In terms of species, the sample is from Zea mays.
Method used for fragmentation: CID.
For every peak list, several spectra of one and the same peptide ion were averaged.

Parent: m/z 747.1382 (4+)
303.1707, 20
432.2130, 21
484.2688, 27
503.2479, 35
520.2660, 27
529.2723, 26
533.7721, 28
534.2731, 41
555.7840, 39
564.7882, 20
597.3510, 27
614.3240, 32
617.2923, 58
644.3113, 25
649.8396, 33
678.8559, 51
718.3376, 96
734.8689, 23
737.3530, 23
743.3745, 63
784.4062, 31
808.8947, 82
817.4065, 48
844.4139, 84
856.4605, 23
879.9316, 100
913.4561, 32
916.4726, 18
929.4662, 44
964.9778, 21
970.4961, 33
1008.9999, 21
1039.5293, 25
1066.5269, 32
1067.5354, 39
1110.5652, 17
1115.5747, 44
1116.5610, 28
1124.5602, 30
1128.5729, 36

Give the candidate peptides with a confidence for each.
1. VVGIDLGTTNSAVAAMEGGKPTVVTNAEGAR: near certain

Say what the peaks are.
y3 = 303.17, y4 = 432.21, b5 = 484.27, y5 = 503.25, b6 = 597.35, y6 = 617.29, y14++ = 678.86, y7 = 718.34, y15-NH3++ = 734.87, y15++ = 743.37, y16++ = 808.89, y8 = 817.41, y17++ = 844.41, b9 = 856.46, y18++ = 879.93, y9 = 916.47, y19++ = 929.47, y20++ = 964.98, b10 = 970.50, b11-H2O = 1039.53, b12-H2O = 1110.57, b12 = 1128.57

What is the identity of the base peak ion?
The m/z 879.9316 peak is y18++, meaning the last 18 residues (AAMEGGKPTVVTNAEGAR), charge 2+.

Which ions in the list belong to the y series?
y3, y4, y5, y6, y7, y8, y9, y14, y15, y16, y17, y18, y19 and y20.

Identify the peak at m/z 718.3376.
m/z 718.3376 is y7: the last 7 residues (TNAEGAR), charge 1+.